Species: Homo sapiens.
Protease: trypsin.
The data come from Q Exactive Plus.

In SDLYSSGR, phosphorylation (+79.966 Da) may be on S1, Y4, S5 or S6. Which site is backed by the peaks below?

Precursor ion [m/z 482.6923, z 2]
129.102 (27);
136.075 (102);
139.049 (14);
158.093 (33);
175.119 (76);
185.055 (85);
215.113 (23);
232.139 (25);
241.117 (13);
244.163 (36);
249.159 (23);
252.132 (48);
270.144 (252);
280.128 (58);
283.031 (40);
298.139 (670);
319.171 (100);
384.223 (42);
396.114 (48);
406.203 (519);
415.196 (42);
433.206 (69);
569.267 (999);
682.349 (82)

The peptide is S[Phospho]DLYSSGR, with the modification on S1. Looking at b3 at 396.114, y5 at 569.267 and y6 at 682.349, the match is with S1, not with Y4. Checked against y4 at 406.203, y5 at 569.267 and y6 at 682.349: S1 fits, no fit for S5. Localization to S1 is in line with y3 at 319.171, y4 at 406.203 and y5 at 569.267; localization to S6 is not.

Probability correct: 0.99
Peak assignments: 136.075 -> immonium Y, 158.093 -> y1-NH3, 175.119 -> y1, 185.055 -> b2-H3PO4, 215.113 -> y2-NH3, 232.139 -> y2, 283.031 -> b2, 298.139 -> b3-H3PO4, 319.171 -> y3, 396.114 -> b3, 406.203 -> y4, 569.267 -> y5, 682.349 -> y6